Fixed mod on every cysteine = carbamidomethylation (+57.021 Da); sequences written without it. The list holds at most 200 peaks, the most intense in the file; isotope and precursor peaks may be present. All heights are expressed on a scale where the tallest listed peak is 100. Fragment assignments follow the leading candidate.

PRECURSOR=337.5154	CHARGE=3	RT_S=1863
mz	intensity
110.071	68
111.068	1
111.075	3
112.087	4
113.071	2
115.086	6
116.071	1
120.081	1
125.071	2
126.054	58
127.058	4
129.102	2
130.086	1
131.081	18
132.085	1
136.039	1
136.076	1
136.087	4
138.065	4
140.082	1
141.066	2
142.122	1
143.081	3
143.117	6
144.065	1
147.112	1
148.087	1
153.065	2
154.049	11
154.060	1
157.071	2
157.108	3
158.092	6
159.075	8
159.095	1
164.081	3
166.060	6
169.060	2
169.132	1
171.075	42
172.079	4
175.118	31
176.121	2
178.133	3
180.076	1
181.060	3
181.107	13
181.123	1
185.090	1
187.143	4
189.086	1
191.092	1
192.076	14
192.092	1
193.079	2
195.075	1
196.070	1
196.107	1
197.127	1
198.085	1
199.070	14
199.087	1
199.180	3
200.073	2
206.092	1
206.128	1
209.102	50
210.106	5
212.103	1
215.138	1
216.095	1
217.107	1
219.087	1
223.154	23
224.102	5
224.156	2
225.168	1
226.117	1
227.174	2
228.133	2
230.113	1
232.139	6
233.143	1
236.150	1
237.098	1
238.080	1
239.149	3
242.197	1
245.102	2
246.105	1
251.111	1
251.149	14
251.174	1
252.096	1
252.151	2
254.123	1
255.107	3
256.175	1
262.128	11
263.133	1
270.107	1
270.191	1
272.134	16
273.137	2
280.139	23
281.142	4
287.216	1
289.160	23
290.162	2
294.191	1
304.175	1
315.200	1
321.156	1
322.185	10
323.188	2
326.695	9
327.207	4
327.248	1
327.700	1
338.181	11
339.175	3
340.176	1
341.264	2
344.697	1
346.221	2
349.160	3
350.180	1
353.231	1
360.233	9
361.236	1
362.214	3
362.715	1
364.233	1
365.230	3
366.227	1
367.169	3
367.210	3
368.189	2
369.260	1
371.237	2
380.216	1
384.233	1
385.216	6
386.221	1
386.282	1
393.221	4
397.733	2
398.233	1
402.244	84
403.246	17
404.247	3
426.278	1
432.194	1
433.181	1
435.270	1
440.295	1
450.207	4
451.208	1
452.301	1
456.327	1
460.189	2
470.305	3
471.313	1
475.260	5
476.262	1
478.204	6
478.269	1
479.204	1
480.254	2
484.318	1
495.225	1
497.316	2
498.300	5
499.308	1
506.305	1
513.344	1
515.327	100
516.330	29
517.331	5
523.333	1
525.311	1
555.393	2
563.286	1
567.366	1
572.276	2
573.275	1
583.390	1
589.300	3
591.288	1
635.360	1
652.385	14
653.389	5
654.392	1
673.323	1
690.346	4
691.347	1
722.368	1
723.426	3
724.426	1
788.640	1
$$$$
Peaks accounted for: 515.327 = y4+; 402.244 = y3+; 110.071 = imm H; 209.102 = int(AH); 175.118 = y1+; 516.330 = y4+ isotope; 280.139 = int(AAH); 289.160 = y2+; 223.154 = int(HI-CO); 131.081 = int(SA-CO); 403.246 = y3+ isotope; 272.134 = y2-NH3+; 251.149 = int(HI); 652.385 = y5+; 199.070 = b2-H2O+; 181.107 = int(AH-CO); 322.185 = int(AHI); 326.695 = y5++; 159.075 = int(SA); 385.216 = y3-NH3+; 115.086 = int(AA-CO); 478.204 = b5-H2O+; 158.092 = y1-NH3+; 498.300 = y4-NH3+; 210.106 = int(AH) isotope; 653.389 = y5+ isotope; 517.331 = y4+ 2nd isotope; 112.087 = imm R-NH3; 281.142 = int(AAH) isotope; 393.221 = int(AAHI); 362.214 = y6++; 723.426 = y6+; 111.075 = imm H isotope; 199.180 = int(IL-CO); 404.247 = y3+ 2nd isotope; 367.169 = int(SAAH); 143.081 = int(AA); 157.108 = y1-H2O+; 290.162 = y2+ isotope; 224.156 = int(HI-CO) isotope; 141.066 = int(SA-H2O); 273.137 = y2-NH3+ isotope; 252.151 = int(HI) isotope; 227.174 = int(IL); 176.121 = y1+ isotope; 497.316 = y4-H2O+; 228.133 = int(LN); 323.188 = int(AHI) isotope; 397.733 = y7++; 200.073 = b2-H2O+ isotope; 364.233 = int(HIL); 479.204 = b5-H2O+ isotope; 212.103 = int(SAA-H2O); 386.221 = y3-NH3+ isotope; 362.715 = y6++ isotope; 189.086 = a2+; 635.360 = y5-NH3+; 591.288 = b6-H2O+; 384.233 = y3-H2O+; 654.392 = y5+ 2nd isotope; 724.426 = y6+ isotope; 270.107 = b3-H2O+; 230.113 = int(SAA); 132.085 = int(SA-CO) isotope; 398.233 = y7++ isotope; 499.308 = y4-NH3+ isotope; 435.270 = int(AHIL); 159.095 = y1-NH3+ isotope
Ranking:
#1 ESAAHILNR, firm, 99%
Formula: C42H71N15O14
Monoisotopic mass: 1009.5305 Da
Mass error: -6.0 ppm
Share of listed intensity explained: 67%
Bond coverage: 7 of 8
Species: Homo sapiens
Order not fixed by the main ion series: E1-S2

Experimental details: The specimen is from Homo sapiens. The proteins were cleaved with trypsin. The fragmentation method was HCD.